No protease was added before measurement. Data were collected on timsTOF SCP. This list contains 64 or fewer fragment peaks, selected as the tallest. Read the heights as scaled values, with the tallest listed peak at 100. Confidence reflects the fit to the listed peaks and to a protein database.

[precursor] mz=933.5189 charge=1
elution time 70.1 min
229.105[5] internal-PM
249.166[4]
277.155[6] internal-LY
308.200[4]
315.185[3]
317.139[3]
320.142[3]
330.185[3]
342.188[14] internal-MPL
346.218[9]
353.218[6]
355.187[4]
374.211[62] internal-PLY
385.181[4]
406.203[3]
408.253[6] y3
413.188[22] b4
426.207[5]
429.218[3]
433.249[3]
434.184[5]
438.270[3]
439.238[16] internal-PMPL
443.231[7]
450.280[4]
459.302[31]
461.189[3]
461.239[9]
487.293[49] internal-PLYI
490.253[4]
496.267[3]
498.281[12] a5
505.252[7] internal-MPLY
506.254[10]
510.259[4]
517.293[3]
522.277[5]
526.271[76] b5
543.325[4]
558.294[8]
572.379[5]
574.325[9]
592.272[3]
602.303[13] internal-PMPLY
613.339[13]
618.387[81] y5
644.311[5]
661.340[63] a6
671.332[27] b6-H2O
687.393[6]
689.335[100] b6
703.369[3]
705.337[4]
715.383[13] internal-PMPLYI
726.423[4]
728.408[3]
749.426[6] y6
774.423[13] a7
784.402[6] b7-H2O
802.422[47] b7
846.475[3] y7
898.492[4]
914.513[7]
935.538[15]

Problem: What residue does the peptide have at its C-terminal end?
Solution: Leucine or isoleucine, i.e. L/I.

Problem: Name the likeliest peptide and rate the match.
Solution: SPMPLYIL
Match confidence: 0.99
Close rivals: -

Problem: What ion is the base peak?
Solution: The signal at m/z 689.335 is annotated b6: the first 6 residues (SPMPLY), charge 1+.